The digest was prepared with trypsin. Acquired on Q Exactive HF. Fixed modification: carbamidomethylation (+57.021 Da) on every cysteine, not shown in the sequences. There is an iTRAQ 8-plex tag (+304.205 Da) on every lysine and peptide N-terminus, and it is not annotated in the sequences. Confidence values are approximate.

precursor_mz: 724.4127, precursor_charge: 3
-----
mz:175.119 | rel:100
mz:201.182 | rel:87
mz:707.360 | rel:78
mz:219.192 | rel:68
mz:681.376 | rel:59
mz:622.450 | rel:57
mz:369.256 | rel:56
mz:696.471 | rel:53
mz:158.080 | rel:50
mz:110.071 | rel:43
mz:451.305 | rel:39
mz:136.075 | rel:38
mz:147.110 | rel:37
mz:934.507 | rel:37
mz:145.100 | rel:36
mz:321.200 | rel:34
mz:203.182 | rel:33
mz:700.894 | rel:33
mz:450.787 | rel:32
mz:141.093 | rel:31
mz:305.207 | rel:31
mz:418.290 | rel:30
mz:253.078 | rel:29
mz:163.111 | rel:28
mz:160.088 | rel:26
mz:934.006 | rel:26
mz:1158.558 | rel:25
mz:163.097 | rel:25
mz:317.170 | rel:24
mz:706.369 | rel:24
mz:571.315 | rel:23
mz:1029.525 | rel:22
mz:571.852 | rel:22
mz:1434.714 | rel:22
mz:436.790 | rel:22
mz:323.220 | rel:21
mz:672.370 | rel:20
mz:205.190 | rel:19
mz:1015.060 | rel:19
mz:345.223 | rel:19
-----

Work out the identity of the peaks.
175.119,y1
369.256,b1++
136.075,imm Y
700.894,b6++
450.787,b2++
1158.558,y10
571.315,y5
1029.525,y9
571.852,b4++
1434.714,y12
672.370,y6
345.223,y3

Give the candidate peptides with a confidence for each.
KYIEEEVTPEAVR (prob. 99%)

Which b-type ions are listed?
b1, b2, b4 and b6.

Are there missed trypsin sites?
The chain stayed uncut after K1, which makes 1.

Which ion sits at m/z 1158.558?
Ion: y10. m/z: 1158.558. Corresponds to the last 10 residues (EEEVTPEAVR), charge 1+.